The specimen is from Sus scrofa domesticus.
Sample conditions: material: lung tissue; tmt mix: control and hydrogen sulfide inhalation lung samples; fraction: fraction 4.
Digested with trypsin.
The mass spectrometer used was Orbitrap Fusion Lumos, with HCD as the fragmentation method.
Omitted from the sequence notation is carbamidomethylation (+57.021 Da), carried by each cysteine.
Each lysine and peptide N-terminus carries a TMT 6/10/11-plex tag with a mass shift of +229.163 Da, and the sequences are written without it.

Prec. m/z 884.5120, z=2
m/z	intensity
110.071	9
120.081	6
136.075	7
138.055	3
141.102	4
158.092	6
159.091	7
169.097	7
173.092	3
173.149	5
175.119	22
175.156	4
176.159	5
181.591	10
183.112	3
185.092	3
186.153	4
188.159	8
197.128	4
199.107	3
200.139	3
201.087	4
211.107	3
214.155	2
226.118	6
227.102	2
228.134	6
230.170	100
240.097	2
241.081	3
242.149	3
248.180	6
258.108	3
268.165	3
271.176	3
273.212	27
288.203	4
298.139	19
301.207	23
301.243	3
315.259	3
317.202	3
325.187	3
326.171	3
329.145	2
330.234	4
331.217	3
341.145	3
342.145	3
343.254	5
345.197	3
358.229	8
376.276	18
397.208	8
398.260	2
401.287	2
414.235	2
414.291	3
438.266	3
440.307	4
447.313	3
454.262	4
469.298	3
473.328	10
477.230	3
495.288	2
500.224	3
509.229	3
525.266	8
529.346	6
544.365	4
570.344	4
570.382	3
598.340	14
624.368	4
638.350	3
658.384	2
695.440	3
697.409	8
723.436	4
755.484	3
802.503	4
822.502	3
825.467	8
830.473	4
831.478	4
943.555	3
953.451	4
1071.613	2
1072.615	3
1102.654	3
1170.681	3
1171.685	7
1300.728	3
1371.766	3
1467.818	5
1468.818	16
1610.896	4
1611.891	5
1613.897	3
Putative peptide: APAEVQITAEQLLR (confidence 99%)
Mass error: +0.1 ppm; Explained intensity: 49%; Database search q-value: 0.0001; Taxon: Sus scrofa; Residues the ladder does not order: T8-A9
Assigned peaks:
175.119,y1 +R
288.203,y2 +L
401.287,y3 +L
529.346,y4 +Q
658.384,y5 +E
830.473,y7 +TA
943.555,y8 +I
1071.613,y9 +Q
1170.681,y10 +V
1467.818,y13 +PAE
301.207,b1 +A
398.260,b2 +P
469.298,b3 +A
598.340,b4 +E
697.409,b5 +V
825.467,b6 +Q
158.092,y1-NH3
271.176,y2-NH3
273.212,a1
570.344,a4
298.139,int PAE
329.145,int AEQ
397.208,int PAEV
414.235,int QITA
525.266,int PAEVQ
638.350,int PAEVQI
230.170,whole tag
831.478,y7 isotope
1072.615,y9 isotope